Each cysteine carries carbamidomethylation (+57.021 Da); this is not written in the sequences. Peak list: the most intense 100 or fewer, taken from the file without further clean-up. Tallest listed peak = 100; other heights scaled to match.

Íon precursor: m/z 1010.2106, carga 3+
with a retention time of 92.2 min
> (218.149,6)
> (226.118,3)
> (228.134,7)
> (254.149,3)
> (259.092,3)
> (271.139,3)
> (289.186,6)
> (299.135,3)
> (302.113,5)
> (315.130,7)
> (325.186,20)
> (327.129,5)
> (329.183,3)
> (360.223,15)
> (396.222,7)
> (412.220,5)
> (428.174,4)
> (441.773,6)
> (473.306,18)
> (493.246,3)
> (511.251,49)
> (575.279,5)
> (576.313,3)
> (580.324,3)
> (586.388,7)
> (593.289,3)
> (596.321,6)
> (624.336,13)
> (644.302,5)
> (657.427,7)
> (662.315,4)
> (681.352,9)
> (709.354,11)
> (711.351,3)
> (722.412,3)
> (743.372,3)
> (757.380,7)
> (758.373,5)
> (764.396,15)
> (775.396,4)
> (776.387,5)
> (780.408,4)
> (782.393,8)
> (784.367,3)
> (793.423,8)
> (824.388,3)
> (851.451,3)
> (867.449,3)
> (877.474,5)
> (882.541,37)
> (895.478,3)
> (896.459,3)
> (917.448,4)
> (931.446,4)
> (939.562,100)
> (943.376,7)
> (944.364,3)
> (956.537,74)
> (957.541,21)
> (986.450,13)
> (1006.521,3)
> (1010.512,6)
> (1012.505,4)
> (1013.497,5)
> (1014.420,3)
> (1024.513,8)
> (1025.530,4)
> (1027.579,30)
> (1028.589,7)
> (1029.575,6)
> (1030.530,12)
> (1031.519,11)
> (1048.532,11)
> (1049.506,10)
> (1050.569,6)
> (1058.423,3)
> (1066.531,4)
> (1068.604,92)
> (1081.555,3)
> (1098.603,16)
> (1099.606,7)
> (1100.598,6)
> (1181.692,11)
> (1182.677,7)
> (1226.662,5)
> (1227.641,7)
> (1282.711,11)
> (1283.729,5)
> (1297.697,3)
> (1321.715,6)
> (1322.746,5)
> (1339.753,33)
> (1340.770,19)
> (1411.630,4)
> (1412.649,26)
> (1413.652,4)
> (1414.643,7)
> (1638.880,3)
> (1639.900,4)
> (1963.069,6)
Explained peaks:
218.149,y2 +AK
289.186,y3 +A
360.223,y4 +A
473.306,y5 +I
586.388,y6 +I
657.427,y7 +A
882.541,y9 +PQ
441.773,y9^2+
939.562,y10 +G
1068.604,y11 +E
1181.692,y12 +L
1339.753,y14 +GT
1638.880,y17 +ADI
1963.069,y20 +PVQ
228.134,b2 +LN
329.183,b3 +T
593.289,b5 +TY
1066.531,b10
1322.746,y14-17
412.220,b4-18
575.279,b5-18
662.315,b6-18
775.396,b7-18
776.387,b7-17
1048.532,b10-18
1049.506,b10-17
226.118,internal PQ
315.130,internal QAD
325.186,internal PVQ
396.222,internal PVQA
511.251,internal PVQAD
624.336,internal PVQADI
Match: LNTTYSISSVPVQADIGTLEGPQAIIAAAK
Confidence: 0.99
Runners-up: n/a
Modifications: none
Elemental formula: C134H222N34O45
Monoisotopic mass: 3027.6128 Da
Explained intensity: 49%
Backbone bonds with an ion: 16 of 29
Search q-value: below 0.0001
Protein match: Ketoreductase domain-containing protein (SMACR_05535, A0A8S8ZXI2)
Location: 55-84
Organism: Sordaria macrospora
Stretches of unproven order: L1-N2, T4-Y5, S6-V10, P11-Q13, A14-I16, G17-T18, P22-Q23, A29-K30
Probable second peptide in the scan: DWDPSQDVAEEEEEAAQAAPEVELTIR, 3+, precursor 1009.80. Ions: b2 302.113, b8 943.376, y8 956.537, b9 1014.420, y9 1027.579

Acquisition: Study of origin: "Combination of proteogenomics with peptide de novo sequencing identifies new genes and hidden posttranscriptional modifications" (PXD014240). Species: Sordaria macrospora. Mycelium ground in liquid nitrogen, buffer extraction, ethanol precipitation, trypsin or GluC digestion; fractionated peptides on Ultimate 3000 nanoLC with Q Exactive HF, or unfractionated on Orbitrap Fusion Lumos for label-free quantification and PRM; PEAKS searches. The sample: strain: R19027 (wild type); genotype: wild type; genome: PRJNA391581; material: mycelium; time: 7 days; medium: BMM liquid medium; method: trypsin digestion, pH 8. Proteolysis: trypsin.